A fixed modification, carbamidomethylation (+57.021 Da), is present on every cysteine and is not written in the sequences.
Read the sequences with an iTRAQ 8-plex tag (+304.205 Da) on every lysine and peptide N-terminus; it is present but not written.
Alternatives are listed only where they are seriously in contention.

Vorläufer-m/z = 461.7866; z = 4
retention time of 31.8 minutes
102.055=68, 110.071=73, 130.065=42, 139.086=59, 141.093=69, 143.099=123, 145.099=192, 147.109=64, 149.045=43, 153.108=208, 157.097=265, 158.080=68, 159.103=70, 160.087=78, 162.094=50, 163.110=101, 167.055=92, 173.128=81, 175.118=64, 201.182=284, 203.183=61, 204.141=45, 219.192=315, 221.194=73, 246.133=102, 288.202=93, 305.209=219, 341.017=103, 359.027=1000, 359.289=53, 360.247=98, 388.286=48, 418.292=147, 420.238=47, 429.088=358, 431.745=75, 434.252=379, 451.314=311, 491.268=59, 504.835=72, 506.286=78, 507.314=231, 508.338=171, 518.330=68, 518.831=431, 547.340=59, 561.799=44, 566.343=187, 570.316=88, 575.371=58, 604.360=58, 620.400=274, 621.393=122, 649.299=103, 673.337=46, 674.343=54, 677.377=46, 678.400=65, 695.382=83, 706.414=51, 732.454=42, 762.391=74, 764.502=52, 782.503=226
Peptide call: EIGKLEDK (0.99)
Modified residues: only the fixed ones; Formula: C61[13C]21H142N19[15N]3O24; Precursor error: -0.5 ppm; Intensity explained: 22%; Backbone bonds with an ion: 7 of 7; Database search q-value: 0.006; From protein: Putative collagen alpha-1(V) chain isoform X2 (C7M84_023331, A0A3R7MIH1); Residues: 194-201; Species: Penaeus vannamei; Precursor neutral mass: 1843.117 Da; Stretches of unproven order: none
Assignments:
y1	451.31
y2	566.34
y3	695.38
b1	434.25
b2	547.34
b3	604.36
b4++	518.83
b5++	575.37
y3-H2O	677.38
E immonium	102.06
tag ion	305.21

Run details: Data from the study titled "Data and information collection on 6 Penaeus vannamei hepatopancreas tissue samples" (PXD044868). Taxon: Penaeus vannamei. Recorded for this sample: material: hepatopancreas; treatment: white spot syndrome virus infection; time: 12 h post infection. The protease used was trypsin. Instrument = Q Exactive HF.